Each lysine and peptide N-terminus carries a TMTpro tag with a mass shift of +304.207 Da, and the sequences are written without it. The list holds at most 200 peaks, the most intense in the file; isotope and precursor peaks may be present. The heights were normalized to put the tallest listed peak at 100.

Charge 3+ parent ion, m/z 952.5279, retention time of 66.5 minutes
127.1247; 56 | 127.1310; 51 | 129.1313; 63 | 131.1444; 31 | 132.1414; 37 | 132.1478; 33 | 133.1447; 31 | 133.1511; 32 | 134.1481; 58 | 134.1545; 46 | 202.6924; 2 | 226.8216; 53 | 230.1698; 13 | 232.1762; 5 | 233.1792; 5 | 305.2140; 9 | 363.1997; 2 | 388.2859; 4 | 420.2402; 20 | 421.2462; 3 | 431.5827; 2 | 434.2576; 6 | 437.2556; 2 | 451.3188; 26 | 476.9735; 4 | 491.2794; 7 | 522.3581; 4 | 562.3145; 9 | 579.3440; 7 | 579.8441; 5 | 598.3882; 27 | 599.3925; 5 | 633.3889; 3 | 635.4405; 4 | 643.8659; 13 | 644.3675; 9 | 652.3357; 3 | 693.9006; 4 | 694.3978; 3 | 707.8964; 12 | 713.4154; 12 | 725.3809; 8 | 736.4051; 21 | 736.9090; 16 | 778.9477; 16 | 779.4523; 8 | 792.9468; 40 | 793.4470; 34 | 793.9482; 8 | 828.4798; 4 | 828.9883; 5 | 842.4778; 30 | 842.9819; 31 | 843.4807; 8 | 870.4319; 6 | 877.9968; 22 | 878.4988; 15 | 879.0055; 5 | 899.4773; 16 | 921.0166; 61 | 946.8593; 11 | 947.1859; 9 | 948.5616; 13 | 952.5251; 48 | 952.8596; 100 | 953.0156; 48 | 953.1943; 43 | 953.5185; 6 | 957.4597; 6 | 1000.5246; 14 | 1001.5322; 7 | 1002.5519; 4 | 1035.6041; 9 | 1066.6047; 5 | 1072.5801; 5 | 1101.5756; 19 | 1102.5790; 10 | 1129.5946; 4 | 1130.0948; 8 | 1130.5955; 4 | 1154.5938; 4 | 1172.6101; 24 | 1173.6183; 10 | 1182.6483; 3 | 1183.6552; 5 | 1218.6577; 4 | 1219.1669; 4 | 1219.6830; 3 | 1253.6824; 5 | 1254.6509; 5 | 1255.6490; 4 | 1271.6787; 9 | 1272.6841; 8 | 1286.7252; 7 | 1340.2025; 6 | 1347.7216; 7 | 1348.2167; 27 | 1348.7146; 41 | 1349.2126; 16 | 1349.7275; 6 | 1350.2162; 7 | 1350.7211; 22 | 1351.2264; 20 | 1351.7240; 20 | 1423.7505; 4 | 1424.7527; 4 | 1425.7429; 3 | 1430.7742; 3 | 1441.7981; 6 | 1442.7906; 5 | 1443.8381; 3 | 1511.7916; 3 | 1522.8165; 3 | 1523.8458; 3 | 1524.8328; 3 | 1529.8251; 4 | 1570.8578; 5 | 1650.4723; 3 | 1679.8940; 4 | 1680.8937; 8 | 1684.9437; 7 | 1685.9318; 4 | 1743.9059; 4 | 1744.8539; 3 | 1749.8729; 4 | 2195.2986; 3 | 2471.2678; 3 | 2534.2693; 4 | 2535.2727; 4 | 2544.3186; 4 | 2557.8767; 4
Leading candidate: DAAYKEQGLVATTGEDFK
Confidence: 0.99
Modifications: only the fixed ones | Monoisotopic mass: 2854.5534 Da | Precursor mass error: +3.0 ppm | Share of listed intensity explained: 68% | Bonds covered: 16 of 17 | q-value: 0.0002 | Species: Bdellovibrio bacteriovorus | Neutral mass: 2854.562 Da | Residues the ladder does not order: G14-E15
Fragment matches:
  127.1247 tag reporter
  127.1310 tag reporter
  129.1313 tag reporter
  131.1444 tag reporter
  132.1414 tag reporter
  132.1478 tag reporter
  133.1447 tag reporter
  133.1511 tag reporter
  134.1481 tag reporter
  134.1545 tag reporter
  305.2140 cleaved tag
  420.2402 b1
  421.2462 b1 13C
  451.3188 y1
  491.2794 b2
  562.3145 b3
  579.3440 b5^2
  579.8441 b5^2 13C
  598.3882 y2
  599.3925 y2 13C
  643.8659 b6^2
  644.3675 b6^2 13C
  707.8964 b7^2
  713.4154 y3
  725.3809 b4
  736.4051 b8^2
  736.9090 b8^2 13C
  792.9468 b9^2
  793.4470 b9^2 13C
  793.9482 b9^2 13C2
  842.4778 b10^2
  842.9819 b10^2 13C
  843.4807 b10^2 13C2
  877.9968 b11^2
  878.4988 b11^2 13C
  879.0055 b11^2 13C2
  899.4773 y5
  946.8593 precursor-NH3^3
  947.1859 precursor-NH3^3 13C
  952.5251 precursor^3
  952.8596 precursor^3 13C
  953.1943 precursor^3 13C2
  1000.5246 y6
  1001.5322 y6 13C
  1101.5756 y7
  1102.5790 y7 13C
  1129.5946 b16^2
  1130.0948 b16^2 13C
  1130.5955 b16^2 13C2
  1154.5938 y8-H2O
  1172.6101 y8
  1173.6183 y8 13C
  1218.6577 y17^2
  1219.1669 y17^2 13C
  1253.6824 y9-H2O
  1254.6509 y9-NH3
  1255.6490 y9-NH3 13C
  1271.6787 y9
  1272.6841 y9 13C
  1286.7252 b6
  1424.7527 y11-NH3
  1441.7981 y11
  1442.7906 y11 13C
  1680.8937 y13-H2O

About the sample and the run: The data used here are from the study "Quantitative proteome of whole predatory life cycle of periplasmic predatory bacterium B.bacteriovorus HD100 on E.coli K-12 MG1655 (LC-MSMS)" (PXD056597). Biological source: Bdellovibrio bacteriovorus HD100. Experimental condition: strain: HD100 and K-12 MG1655; material: cell pellet; genotype: wild type; medium: Ca/HEPES buffer. Digestion of the proteins employed trypsin. MS used: Orbitrap Fusion Lumos.